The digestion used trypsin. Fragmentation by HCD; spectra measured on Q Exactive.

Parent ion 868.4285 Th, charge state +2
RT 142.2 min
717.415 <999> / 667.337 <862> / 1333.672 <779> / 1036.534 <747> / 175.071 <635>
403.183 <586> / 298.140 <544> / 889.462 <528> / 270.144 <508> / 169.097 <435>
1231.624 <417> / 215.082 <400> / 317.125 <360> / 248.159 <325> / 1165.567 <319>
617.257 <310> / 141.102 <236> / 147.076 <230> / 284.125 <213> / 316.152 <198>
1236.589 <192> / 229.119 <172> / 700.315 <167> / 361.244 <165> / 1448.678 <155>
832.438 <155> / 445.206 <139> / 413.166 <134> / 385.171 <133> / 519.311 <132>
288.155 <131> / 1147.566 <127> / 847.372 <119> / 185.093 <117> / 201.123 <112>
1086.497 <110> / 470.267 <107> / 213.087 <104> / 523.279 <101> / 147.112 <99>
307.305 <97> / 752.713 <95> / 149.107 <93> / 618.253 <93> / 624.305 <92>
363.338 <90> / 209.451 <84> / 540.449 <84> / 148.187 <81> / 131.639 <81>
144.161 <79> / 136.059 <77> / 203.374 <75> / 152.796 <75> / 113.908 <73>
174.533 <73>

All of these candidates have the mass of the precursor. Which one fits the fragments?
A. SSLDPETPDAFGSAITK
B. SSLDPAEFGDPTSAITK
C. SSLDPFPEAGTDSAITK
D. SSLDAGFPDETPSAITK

Candidate B.

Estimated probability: 99%
Matched peaks: 717.415 = y7, 667.337 = y13 2+, 1333.672 = y13, 1036.534 = y10, 175.071 = b2, 403.183 = b4, 298.140 = int PAE, 889.462 = y9, 270.144 = b3-H2O, 169.097 = int PA, 248.159 = y2, 1165.567 = y11, 617.257 = int PAEFGD, 141.102 = int PA-CO, 147.076 = a2, 284.125 = int DPA, 316.152 = int SLD, 1236.589 = y12, 229.119 = int LD, 700.315 = b7, 361.244 = y3, 1448.678 = y14, 832.438 = y8, 445.206 = int PAEF, 413.166 = int DPAE, 385.171 = b4-H2O, 519.311 = y5, 288.155 = b3, 1147.566 = y11-H2O, 847.372 = b8, 185.093 = int DP-CO, 201.123 = int SL, 213.087 = int DP, 147.112 = y1